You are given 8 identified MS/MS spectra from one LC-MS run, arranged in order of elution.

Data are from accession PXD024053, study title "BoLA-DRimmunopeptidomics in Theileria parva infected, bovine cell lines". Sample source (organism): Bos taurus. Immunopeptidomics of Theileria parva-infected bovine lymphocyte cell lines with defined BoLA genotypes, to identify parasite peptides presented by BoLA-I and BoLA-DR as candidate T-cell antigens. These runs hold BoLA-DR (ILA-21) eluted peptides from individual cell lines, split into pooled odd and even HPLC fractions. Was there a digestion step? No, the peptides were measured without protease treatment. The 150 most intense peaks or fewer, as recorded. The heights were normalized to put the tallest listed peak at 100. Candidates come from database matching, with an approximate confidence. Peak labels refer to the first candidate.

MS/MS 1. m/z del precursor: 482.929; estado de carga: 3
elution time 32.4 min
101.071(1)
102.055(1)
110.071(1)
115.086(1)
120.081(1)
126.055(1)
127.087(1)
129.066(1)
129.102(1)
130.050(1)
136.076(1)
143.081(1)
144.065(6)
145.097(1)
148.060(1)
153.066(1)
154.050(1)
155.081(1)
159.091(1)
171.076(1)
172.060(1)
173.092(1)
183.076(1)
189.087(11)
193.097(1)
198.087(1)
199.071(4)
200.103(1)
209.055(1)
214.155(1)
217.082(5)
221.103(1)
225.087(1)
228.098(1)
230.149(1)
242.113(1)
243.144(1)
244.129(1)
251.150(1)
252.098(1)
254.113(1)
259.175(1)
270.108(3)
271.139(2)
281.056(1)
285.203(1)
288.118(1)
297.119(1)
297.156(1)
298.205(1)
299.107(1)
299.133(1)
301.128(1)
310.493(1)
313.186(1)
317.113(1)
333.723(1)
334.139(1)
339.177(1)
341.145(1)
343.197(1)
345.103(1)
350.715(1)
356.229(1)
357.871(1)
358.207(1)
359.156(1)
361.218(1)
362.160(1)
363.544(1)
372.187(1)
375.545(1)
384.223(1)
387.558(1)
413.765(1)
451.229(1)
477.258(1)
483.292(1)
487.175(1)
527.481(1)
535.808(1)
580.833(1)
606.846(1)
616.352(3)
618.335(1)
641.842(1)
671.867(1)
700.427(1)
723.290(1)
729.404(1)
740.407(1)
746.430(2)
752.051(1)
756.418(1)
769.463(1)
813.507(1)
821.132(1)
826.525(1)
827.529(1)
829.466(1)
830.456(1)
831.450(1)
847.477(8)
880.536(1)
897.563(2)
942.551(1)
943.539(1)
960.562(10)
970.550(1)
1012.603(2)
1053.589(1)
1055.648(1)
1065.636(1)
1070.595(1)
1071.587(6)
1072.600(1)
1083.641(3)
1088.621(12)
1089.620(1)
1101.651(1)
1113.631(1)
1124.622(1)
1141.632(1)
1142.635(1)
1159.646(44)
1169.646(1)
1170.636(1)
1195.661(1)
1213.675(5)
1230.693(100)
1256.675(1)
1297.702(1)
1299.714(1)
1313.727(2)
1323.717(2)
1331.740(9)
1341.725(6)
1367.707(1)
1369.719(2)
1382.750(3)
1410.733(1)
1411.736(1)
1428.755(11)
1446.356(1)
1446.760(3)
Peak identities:
y1 +E: 148.06
y2 +W: 334.14
y4 +RK: 618.34
y5 +K: 746.43
y6 +T: 847.48
y7 +I: 960.56
y8 +Q: 1088.62
y9 +A: 1159.65
y10 +A: 1230.69
y11 +T: 1331.74
b2 +DT: 217.08
b3 +A: 288.12
b4 +A: 359.16
b10: 1113.63
b11 +W: 1299.71
y1-18: 130.05
y5-17: 729.40
y6-18: 829.47
y6-17: 830.46
y7-18: 942.55
y7-17: 943.54
y8-17: 1071.59
y8-18(2+): 535.81
y10-17: 1213.68
y10-18(2+): 606.85
y11-18: 1313.73
b2-18: 199.07
b3-18: 270.11
b4-18: 341.15
b11-17(2+): 641.84
a2: 189.09
prec: 1446.76
AA-28 internal: 115.09
AA internal: 143.08
TA-28 internal: 145.10
TA-18 internal: 155.08
TA internal: 173.09
AQ internal: 200.10
TK internal: 230.15
TAA internal: 244.13
AAQ internal: 271.14
KR internal: 285.20
AQI internal: 313.19
QIT internal: 343.20
TAAQ internal: 372.19
AAQI internal: 384.22
immonium Q: 101.07
immonium E: 102.06
immonium W: 159.09
y8-17 M+1: 1072.60
y8 M+1: 1089.62
Sequence: DTAAQITKRKWE (firm)
Calculated mass: 1445.7627 Da | Intensity explained: 77%

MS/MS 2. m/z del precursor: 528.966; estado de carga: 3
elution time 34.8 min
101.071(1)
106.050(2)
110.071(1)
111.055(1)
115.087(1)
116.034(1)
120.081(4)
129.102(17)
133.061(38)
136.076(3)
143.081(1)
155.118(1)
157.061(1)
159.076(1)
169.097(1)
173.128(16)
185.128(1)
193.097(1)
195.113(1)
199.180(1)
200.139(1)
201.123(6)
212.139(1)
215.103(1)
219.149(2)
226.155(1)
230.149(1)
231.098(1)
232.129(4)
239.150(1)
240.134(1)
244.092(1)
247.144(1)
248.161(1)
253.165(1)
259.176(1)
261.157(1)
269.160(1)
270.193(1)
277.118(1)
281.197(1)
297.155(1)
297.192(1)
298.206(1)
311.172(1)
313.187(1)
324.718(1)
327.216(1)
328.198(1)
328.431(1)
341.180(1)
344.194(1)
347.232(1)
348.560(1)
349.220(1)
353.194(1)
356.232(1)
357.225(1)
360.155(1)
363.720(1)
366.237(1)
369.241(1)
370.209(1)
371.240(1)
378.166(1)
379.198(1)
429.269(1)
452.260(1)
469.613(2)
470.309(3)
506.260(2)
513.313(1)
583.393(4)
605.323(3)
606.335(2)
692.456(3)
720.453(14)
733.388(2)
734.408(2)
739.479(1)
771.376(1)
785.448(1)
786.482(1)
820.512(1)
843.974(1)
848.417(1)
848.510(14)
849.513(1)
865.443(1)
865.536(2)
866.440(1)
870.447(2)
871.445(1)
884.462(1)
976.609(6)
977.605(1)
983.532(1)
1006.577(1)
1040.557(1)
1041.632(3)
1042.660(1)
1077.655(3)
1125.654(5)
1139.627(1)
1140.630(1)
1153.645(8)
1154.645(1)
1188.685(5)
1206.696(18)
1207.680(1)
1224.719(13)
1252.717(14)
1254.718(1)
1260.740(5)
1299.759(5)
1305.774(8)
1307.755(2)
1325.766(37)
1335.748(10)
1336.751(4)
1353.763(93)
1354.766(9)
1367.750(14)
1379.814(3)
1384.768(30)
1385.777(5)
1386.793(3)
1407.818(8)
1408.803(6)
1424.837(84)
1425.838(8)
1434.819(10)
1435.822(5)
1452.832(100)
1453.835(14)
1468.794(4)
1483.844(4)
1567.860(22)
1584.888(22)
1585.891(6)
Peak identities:
y1 +N: 133.06
y2 +V: 232.13
y3 +F: 379.20
y7: 865.44
y11: 1384.77
y12 +V: 1483.84
b2 +TV: 201.12
b4 +LR: 470.31
b5 +I: 583.39
b6 +H: 720.45
b7 +Q: 848.51
b8 +K: 976.61
b9 +T: 1077.66
b10 +E: 1206.70
b11 +F: 1353.76
b12 +V: 1452.83
y1-17: 116.03
y2-17: 215.10
y7-17: 848.42
y11-17: 1367.75
b10-18: 1188.69
b11-18: 1335.75
b12-18: 1434.82
a2: 173.13
a6: 692.46
a7: 820.51
a11: 1325.77
a12: 1424.84
prec: 1584.89
KT-18 internal: 212.14
FV-28 internal: 219.15
KT internal: 230.15
TE internal: 231.10
FV internal: 247.14
LR internal: 270.19
EF internal: 277.12
TEF-18 internal: 360.16
TEF internal: 378.17
KTEF internal: 506.26
immonium Q: 101.07
immonium H: 110.07
immonium F: 120.08
b7 M+1: 849.51
y7 M+1: 866.44
b8 M+1: 977.61
b11-18 M+1: 1336.75
b11 M+1: 1354.77
y11 M+1: 1385.78
a12 M+1: 1425.84
b12-18 M+1: 1435.82
b12 M+1: 1453.84
prec M+1: 1585.89
Sequence: TVLRIHQKTEFVN (firm)
Calculated mass: 1583.8784 Da | Intensity explained: 78% | Protein: Beta-1,3-galactosyl-O-glycosyl-glycoprotein beta-1,6-N-acetylglucosaminyltransferase (GCNT1, Q92180) | Location: 30-42 | Taxon: Bos taurus

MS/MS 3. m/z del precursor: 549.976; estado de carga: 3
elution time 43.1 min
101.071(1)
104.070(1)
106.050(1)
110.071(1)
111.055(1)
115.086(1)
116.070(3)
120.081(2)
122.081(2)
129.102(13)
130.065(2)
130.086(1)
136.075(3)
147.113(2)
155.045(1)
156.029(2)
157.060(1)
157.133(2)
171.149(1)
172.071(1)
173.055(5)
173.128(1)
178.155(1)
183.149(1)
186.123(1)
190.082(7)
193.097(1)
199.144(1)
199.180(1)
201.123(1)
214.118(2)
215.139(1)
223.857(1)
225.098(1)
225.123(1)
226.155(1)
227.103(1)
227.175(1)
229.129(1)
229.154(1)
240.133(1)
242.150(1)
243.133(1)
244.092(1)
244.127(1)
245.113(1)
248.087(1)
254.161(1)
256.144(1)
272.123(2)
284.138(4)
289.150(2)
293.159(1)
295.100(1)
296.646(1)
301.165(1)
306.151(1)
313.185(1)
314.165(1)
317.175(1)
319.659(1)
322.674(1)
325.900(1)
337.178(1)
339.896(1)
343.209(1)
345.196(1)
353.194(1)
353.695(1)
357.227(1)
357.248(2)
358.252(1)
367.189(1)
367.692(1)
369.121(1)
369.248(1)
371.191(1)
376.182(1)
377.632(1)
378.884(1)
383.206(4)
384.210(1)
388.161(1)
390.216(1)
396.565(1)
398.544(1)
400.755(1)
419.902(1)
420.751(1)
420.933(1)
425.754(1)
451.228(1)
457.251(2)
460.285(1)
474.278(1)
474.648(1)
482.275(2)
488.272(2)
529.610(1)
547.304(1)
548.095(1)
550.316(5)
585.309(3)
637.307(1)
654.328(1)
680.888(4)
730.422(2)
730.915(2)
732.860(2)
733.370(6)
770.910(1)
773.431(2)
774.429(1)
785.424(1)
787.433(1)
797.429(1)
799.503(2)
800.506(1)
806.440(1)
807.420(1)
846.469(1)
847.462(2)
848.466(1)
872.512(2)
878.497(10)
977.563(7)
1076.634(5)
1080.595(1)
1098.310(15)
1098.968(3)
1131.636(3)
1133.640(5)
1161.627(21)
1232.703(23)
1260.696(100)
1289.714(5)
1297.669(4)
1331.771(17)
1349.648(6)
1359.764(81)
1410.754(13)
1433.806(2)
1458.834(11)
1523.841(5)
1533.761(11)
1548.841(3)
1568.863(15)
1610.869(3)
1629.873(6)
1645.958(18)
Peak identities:
y2 +NG: 190.08
y3 +V: 289.15
b2 +RP: 254.16
b4 +PH: 488.27
b6(2+) +KY: 390.22
b7 +V: 878.50
b9 +PW: 1161.63
b10 +V: 1260.70
b11 +V: 1359.76
b12 +V: 1458.83
y2-18: 172.07
y2-17: 173.06
y3-17: 272.12
y4-17: 371.19
a9: 1133.64
a10: 1232.70
a11: 1331.77
VV-28 internal: 171.15
VN-28 internal: 186.12
VV internal: 199.14
VN internal: 214.12
PW-28 internal: 256.14
PW internal: 284.14
VVN internal: 313.19
VPW internal: 383.21
VPWV internal: 482.28
immonium H: 110.07
immonium Y: 136.08
VPW internal M+1: 384.21
Sequence: RPPHKYVPWVVVNG (good)
Calculated mass: 1646.9045 Da | Intensity explained: 56% | Protein: Gamma-interferon-inducible lysosomal thiol reductase (IFI30, A6QPN6) | Location: 193-206 | Taxon: Bos taurus

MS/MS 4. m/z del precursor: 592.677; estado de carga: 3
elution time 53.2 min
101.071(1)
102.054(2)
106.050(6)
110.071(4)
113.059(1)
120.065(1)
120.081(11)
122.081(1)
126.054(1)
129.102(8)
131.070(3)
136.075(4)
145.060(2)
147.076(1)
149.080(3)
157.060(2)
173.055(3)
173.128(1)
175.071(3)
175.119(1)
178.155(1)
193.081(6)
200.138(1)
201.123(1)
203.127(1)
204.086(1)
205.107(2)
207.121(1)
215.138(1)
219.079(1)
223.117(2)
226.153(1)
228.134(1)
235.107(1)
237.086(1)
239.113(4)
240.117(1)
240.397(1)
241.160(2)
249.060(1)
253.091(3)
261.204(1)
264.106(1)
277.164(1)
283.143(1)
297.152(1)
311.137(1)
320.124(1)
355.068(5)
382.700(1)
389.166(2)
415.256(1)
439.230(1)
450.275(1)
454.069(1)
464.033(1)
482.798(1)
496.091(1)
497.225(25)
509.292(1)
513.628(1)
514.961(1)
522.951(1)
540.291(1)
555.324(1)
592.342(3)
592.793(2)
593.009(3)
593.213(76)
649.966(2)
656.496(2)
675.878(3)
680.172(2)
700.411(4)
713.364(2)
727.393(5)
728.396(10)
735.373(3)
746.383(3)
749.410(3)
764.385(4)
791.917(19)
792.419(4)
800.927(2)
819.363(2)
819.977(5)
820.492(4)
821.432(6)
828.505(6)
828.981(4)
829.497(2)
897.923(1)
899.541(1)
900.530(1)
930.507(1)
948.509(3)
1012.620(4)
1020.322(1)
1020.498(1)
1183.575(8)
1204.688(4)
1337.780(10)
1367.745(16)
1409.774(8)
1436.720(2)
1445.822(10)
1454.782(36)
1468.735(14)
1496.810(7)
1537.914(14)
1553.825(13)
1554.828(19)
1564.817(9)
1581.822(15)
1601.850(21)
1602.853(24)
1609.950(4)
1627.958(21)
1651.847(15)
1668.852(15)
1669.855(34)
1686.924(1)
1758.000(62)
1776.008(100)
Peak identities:
y1 +R: 175.12
y6: 700.41
y7 +K: 828.51
y8 +A: 899.54
y8(2+): 450.28
y9 +L: 1012.62
y12 +PLD: 1337.78
y14 +IS: 1537.91
y15(2+) +T: 819.98
b2 +HT: 239.11
b4 +IS: 439.23
b7 +PLD: 764.39
b7(2+): 382.70
b9 +LA: 948.51
y10-18(2+): 555.32
b7-18: 746.38
b9-18: 930.51
prec: 1776.01
immonium Q: 101.07
immonium H: 110.07
b2 M+1: 240.12
Sequence: HTISPLDLAKLNQVAR (good)
Calculated mass: 1775.0054 Da | Intensity explained: 21% | Protein: Poly(rC)-binding protein 1 (PCBP1, Q5E9A3) | Location: 228-243 | Taxon: Bos taurus

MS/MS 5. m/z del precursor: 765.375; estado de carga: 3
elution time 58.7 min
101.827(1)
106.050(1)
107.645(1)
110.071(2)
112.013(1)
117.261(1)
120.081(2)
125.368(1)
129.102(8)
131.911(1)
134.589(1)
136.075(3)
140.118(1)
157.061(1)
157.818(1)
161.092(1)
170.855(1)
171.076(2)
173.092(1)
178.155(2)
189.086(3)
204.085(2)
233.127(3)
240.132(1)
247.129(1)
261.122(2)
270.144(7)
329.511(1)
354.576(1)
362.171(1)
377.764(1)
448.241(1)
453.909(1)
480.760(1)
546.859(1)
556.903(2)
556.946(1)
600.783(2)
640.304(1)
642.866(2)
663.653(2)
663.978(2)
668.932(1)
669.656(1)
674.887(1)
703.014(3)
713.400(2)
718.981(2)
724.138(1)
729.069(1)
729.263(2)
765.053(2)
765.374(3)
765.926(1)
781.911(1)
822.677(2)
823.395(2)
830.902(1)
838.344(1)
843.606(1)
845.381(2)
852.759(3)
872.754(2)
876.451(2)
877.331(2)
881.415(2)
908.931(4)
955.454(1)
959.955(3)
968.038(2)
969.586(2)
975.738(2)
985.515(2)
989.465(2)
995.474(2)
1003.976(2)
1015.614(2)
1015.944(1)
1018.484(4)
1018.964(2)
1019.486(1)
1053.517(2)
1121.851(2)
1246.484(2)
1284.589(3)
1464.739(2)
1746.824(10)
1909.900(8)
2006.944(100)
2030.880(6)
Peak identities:
y4: 448.24
y10: 1018.48
y12 +EH: 1284.59
y15(2+) +TFI: 823.40
y16 +T: 1746.82
y17 +Y: 1909.90
y17(2+): 955.45
y18 +P: 2006.94
y18(2+): 1003.98
y18(3+): 669.66
y19(2+) +V: 1053.52
b2 +TS: 189.09
y2-18: 173.09
y18-17(2+): 995.47
b2-18: 171.08
b3-18: 270.14
a2: 161.09
prec(3+): 765.37
PY-28 internal: 233.13
PY internal: 261.12
PYT internal: 362.17
immonium H: 110.07
immonium F: 120.08
immonium Y: 136.08
y10 M+1: 1019.49
Sequence: TSVPYTTFIEHPMAGVDEKTA (good)
Calculated mass: 2293.0936 Da | Intensity explained: 60% | Protein: Tumor protein p63-regulated gene 1-like protein (TPRG1L, Q32LJ4) | Location: 187-207 | Taxon: Bos taurus

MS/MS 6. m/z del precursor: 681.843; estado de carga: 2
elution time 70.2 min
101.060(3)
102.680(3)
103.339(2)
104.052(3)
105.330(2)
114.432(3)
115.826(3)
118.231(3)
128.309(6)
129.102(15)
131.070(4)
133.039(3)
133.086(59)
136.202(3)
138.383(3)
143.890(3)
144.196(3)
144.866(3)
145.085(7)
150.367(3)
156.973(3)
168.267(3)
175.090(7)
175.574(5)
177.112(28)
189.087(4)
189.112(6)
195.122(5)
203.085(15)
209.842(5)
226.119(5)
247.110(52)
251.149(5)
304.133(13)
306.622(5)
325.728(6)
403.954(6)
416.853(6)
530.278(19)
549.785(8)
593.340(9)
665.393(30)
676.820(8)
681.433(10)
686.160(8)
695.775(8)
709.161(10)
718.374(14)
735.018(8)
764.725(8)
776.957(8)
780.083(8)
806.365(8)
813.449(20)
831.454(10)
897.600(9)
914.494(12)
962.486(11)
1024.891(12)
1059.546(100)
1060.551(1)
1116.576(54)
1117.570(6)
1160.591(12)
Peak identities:
y2 +PM: 247.11
y6: 718.37
y7 +L: 831.45
y8 +M: 962.49
y9 +P: 1059.55
y9(2+): 530.28
y10 +T: 1160.59
b2 +MA: 203.09
b3 +T: 304.13
b10: 1116.58
b10-18(2+): 549.79
a2: 175.09
immonium M: 104.05
y9 M+1: 1060.55
b10 M+1: 1117.57
Sequence: MATPMLMRALPM (firm)
Calculated mass: 1361.6692 Da | Intensity explained: 45%

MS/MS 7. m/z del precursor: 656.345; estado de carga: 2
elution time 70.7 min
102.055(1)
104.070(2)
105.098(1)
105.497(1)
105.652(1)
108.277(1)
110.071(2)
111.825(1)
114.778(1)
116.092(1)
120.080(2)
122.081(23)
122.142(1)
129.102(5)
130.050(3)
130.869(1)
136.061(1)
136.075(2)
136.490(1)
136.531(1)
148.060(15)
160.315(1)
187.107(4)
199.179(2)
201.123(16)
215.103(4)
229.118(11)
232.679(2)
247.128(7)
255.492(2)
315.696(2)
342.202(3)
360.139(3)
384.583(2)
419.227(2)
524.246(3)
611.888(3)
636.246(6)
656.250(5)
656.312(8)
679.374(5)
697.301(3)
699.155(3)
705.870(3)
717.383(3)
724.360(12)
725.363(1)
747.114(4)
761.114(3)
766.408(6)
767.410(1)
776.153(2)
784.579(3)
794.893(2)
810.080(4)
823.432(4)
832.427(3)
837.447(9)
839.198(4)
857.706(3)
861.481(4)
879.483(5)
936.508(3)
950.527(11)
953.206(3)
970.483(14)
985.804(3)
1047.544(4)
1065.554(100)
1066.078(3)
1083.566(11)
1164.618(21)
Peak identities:
y1 +E: 148.06
y2 +V: 247.13
y9: 970.48
y10 +I: 1083.57
b2 +DL: 229.12
b3 +I: 342.20
b6 +SIH: 679.37
b7 +S: 766.41
b8 +L: 879.48
b9 +A: 950.53
b10 +D: 1065.55
b11 +V: 1164.62
y1-18: 130.05
b8-18: 861.48
b10-18: 1047.54
a2: 201.12
DV-28 internal: 187.11
DV internal: 215.10
immonium E: 102.06
immonium H: 110.07
b7 M+1: 767.41
Sequence: DLISIHSLADVE (firm)
Calculated mass: 1310.6718 Da | Intensity explained: 60%

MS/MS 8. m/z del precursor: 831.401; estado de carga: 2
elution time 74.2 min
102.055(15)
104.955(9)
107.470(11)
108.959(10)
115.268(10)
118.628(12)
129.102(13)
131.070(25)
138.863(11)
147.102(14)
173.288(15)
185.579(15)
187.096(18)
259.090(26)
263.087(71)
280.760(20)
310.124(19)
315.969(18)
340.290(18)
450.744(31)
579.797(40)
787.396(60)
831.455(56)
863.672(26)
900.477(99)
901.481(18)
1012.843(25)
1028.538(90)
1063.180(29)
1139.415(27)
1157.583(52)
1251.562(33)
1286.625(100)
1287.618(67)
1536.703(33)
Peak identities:
y2 +DE: 263.09
b7: 787.40
b8 +I: 900.48
b9 +Q: 1028.54
b10 +E: 1157.58
b11 +E: 1286.63
EE internal: 259.09
immonium E: 102.06
b8 M+1: 901.48
b11 M+1: 1287.62
Sequence: VPYVAQEIQEEIDE (good)
Calculated mass: 1660.7832 Da | Intensity explained: 53% | Protein: Amyloid beta precursor like protein 2 (APLP2, F1N226) | Location: 554-567 | Taxon: Bos taurus